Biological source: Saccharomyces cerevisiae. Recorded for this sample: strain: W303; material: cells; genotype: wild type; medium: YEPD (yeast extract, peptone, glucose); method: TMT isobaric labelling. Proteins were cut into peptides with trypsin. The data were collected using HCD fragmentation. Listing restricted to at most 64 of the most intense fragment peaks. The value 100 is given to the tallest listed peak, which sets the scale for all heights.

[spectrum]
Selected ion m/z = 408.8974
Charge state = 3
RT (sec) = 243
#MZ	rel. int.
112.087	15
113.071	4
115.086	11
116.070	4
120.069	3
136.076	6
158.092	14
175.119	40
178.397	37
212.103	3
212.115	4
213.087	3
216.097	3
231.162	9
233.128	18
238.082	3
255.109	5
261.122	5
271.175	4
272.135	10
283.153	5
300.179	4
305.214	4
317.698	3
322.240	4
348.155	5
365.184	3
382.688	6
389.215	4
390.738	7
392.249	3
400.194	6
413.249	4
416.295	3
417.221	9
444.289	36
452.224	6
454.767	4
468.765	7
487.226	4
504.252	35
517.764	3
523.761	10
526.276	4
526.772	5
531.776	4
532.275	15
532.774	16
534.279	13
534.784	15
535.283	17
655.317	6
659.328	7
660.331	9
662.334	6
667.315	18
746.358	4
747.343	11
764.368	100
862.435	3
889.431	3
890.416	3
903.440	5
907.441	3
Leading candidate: [+304.2071]-RPYSQNR
Estimated confidence: confident
Modifications: a TMTpro tag on the N-terminus | Formula: C46[13C]7H86N16[15N]2O15 | Cleavages seen: 6 of 6 | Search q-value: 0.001 | Precursor neutral mass: 1223.670 Da
Ions assigned: 112.087: R-NH3 immonium, 136.076: Y immonium, 158.092: y1-NH3, 175.119: y1, 216.097: int SQ, 231.162: b1 2+, 233.128: int PY-CO, 261.122: int PY, 271.175: b2-NH3 2+, 272.135: y2-NH3, 305.214: tag ion, 348.155: int PYS, 382.688: y6 2+, 400.194: y3-NH3, 417.221: y3, 468.765: b5 2+, 487.226: y4-NH3, 504.252: y4, 667.315: y5, 746.358: y6-H2O, 747.343: y6-NH3, 764.368: y6